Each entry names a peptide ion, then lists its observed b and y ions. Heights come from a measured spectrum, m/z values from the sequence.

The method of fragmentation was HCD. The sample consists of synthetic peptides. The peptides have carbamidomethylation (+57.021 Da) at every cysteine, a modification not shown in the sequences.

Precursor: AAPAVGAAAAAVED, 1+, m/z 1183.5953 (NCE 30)
240.134	9	b3+
311.171	21	b4+
410.240	22	b5+
467.261	61	b6+
538.298	81	b7+
609.336	86	b8+
680.373	100	b9+
751.410	62	b10+
822.447	35	b11+
921.515	6	b12+
1041.521	9	y12+

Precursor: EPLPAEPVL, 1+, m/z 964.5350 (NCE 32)
132.102	1	y1+
227.103	11	b2+
231.170	18	y2+
328.223	100	y3+
340.187	11	b3+
437.239	7	b4+
457.266	11	y4+
508.277	16	b5+
625.356	69	y6+
637.319	33	b6+
738.440	6	y7+
833.440	4	b8+
835.492	2	y8+

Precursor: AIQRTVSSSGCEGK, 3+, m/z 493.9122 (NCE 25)
147.113	1	y1+
185.128	13	b2+
204.134	3	y2+
235.148	1	b4++
275.618	1	y5++
285.672	3	b5++
313.187	1	b3+
319.134	3	y6++
333.177	1	y3+
335.206	5	b6++
362.650	4	y7++
378.722	3	b7++
406.166	4	y8++
422.238	1	b8++
465.754	1	b9++
469.288	2	b4+
493.208	2	y4+
550.229	11	y5+
570.336	7	b5+
584.275	7	y11++
637.261	16	y6+
648.304	100	y12++
669.404	10	b6+
704.846	5	y13++
724.293	14	y7+
756.436	4	b7+
811.325	29	y8+
843.468	2	b8+
910.393	1	y9+
930.500	1	b9+
1011.441	1	y10+

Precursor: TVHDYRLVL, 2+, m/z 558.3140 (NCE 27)
132.102	5	y1+
201.123	5	b2+
231.170	1	y2+
338.182	7	b3+
386.690	2	b6++
443.233	6	b7++
453.209	3	b4+
458.256	100	y7++
492.767	13	b8++
500.355	1	y4+
507.790	5	y8++
663.419	12	y5+
772.374	1	b6+
778.446	21	y6+
885.458	2	b7+
915.505	34	y7+

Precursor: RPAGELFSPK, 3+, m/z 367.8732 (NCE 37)
147.113	35	y1+
244.166	100	y2+
254.161	30	b2+
325.198	15	b3+
331.198	33	y3+
382.220	45	b4+
478.266	11	y4+
511.262	66	b5+
591.350	5	y5+
624.346	5	b6+

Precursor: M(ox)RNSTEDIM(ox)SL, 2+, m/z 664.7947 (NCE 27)
132.102	6	y1+
219.134	50	y2+
366.169	41	y3+
418.187	3	b3+
425.672	29	b7++
479.253	5	y4+
482.214	32	b8++
505.219	3	b4+
555.731	47	b9++
599.247	17	b10++
606.266	9	b5+
723.323	2	y6+
735.309	22	b6+
850.336	79	b7+
963.420	100	b8+
1110.455	49	b9+
1197.487	4	b10+

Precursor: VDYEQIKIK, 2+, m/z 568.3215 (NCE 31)
147.113	30	y1+
215.103	56	b2+
260.197	24	y2+
315.221	1	y5++
378.166	13	b3+
379.742	4	y6++
388.292	36	y3+
461.274	95	y7++
501.376	26	y4+
507.209	8	b4+
518.787	65	y8++
629.434	53	y5+
635.267	11	b5+
748.351	8	b6+
758.477	63	y6+
921.540	100	y7+
989.530	12	b8+
1036.567	74	y8+

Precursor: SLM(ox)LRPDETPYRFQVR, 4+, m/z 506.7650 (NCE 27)
175.119	2	y1+
201.123	7	b2+
309.176	1	b5++
322.515	1	y7+++
348.159	1	b3+
469.905	2	y11+++
479.737	1	b8++
483.269	4	y7++
521.939	5	y12+++
533.793	4	y8++
559.634	23	y13+++
584.291	1	b14+++
598.315	5	y9++
608.646	100	y14+++
617.344	1	b5+
646.340	7	y15+++
655.828	1	y10++
704.354	6	y11++
912.465	1	y14++

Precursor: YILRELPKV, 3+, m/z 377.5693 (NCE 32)
118.086	43	y1+
246.181	45	y2+
343.234	100	y3+
371.235	23	y6++
427.777	30	y7++
484.319	92	y8++
675.382	18	b5+
741.462	10	y6+